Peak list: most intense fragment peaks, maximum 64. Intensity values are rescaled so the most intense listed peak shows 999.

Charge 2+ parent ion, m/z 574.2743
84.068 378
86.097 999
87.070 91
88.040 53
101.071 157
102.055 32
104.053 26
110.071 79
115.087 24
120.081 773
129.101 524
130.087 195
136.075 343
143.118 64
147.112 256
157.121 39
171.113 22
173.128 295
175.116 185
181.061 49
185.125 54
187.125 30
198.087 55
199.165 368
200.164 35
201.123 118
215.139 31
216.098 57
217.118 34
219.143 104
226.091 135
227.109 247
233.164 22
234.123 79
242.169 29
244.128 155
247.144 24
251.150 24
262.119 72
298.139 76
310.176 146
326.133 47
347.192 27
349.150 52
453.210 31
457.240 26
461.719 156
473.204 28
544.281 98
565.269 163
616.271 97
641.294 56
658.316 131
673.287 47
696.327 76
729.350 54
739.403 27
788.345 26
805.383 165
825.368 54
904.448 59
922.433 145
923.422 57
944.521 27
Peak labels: 147.112: y1; 310.176: y2; 457.240: y3; 544.281: y4; 658.316: y5; 805.383: y6; 904.448: y7; 129.101: y1-H2O; 130.087: y1-NH3; 641.294: y5-NH3; 326.133: b3-NH3; 473.204: b4-NH3; 673.287: b6-H2O; 101.071: a1; 216.098: a2; 565.269: precursor-H2O^2; 349.150: internal FNS; 88.040: Imm-D; 120.081: Imm-F; 136.075: Imm-Y
Proposed peptide: QDVFNSFYK - almost certain
Mods: none
Precursor mass error: -0.5 ppm
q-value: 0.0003
Observed mass: 1146.534 Da

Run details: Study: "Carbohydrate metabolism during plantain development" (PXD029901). organism=Musa AAB Group. Lyophilized fruit pulp; phenol extraction with ammonium acetate precipitation; 20 µg protein trypsin digested, C18 spin column cleanup; Ultimate 3000 UPLC with Q Exactive Orbitrap; label-free quantification in Progenesis with Mascot search. Recorded for this sample: material: fruit pulp; extract: phenol extraction, ammonium acetate precipitation, tryptic digest. Digestion: trypsin. Run on Q Exactive.